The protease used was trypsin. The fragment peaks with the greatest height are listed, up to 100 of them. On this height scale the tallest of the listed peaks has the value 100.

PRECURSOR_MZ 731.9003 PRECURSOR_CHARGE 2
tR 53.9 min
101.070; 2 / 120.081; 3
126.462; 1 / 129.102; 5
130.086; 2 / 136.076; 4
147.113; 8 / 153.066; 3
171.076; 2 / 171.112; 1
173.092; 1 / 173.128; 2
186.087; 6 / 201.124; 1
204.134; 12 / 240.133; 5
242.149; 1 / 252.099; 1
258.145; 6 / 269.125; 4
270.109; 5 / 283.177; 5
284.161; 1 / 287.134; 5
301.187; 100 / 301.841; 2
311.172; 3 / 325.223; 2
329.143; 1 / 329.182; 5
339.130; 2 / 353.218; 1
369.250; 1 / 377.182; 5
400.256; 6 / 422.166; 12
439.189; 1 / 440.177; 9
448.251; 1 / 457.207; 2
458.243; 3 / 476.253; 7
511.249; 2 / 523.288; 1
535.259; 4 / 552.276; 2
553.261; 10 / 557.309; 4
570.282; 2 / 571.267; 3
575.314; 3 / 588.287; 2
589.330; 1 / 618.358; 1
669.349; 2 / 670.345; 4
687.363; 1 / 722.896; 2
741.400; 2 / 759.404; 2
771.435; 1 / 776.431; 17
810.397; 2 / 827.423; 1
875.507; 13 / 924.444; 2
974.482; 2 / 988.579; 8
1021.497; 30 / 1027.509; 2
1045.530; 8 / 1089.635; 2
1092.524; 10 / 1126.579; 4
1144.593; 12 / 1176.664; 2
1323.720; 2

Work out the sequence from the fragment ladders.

The precursor at m/z 731.9003 with charge 2+ has a neutral mass of 1461.786 Da.

y series, reading in from the C-terminus, initial value water plus a proton (19.018):
y1 147.113: +128.095 = K
y2 204.134: +57.021 = G
y3 301.187: +97.053 = P
y4 400.256: +99.069 = V
y6 618.358: +218.102 = possibly A + F
y8 776.431: +158.073 = possibly A + S, or G + T
y9 875.507: +99.076 = V
y10 988.579: +113.072 = L/I
y11 1089.635: +101.056 = T
y12 1176.664: +87.029 = S
Remainder from the last y ion to MH+: 286.13 = an unassigned stretch

b ladder from the N-terminus, baseline proton = 1.007:
b2 186.087: +185.080 = possibly A + N, or G + Q
b3 287.134: +101.047 = T
b? 687.363: +400.229 = an unassigned stretch

Putting the steps together: (185.080 Da)TSTLV(158.073 Da)(218.102 Da)VPGK. This is not a full sequence. L is written for L/I.

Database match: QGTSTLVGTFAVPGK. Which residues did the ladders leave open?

QG weighs 185.080, for the gap of 185.080.
GT weighs 158.069, for the gap of 158.073.
FA weighs 218.106, for the gap of 218.102.
Total: 1461.783 Da calculated, 1461.786 Da from the precursor.

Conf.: 99%
Peak assignments: 301.187 y3 | 776.431 y8 | 875.507 y9 | 1144.593 b12-H2O | 204.134 y2 | 147.113 y1 | 988.579 y10 | 1045.530 b11-H2O | 400.256 y4 | 186.087 b2 | 129.102 y1-H2O | 270.109 b3-NH3 | 283.177 y3-H2O | 377.182 int. GTFA | 287.134 b3 | 670.345 b7-NH3 | 269.125 b3-H2O | 120.081 Imm-F | 571.267 b6-NH3 | 130.086 y1-NH3 | 1176.664 y12 | 669.349 b7-H2O | 1089.635 y11 | 457.207 b5-H2O | 722.896 precursor-H2O²⁺ | 974.482 b10-H2O | 759.404 y8-NH3 | 570.282 b6-H2O | 101.070 a1 | 827.423 b9-H2O | 618.358 y6 | 687.363 b7 | 284.161 y3-NH3
Another precursor seems to contribute: LGSIAPNFQADTTK/2 at m/z 731.88, with 171.112 b2 | 258.145 b3 | 810.397 y7 | 924.444 y8 | 1021.497 y9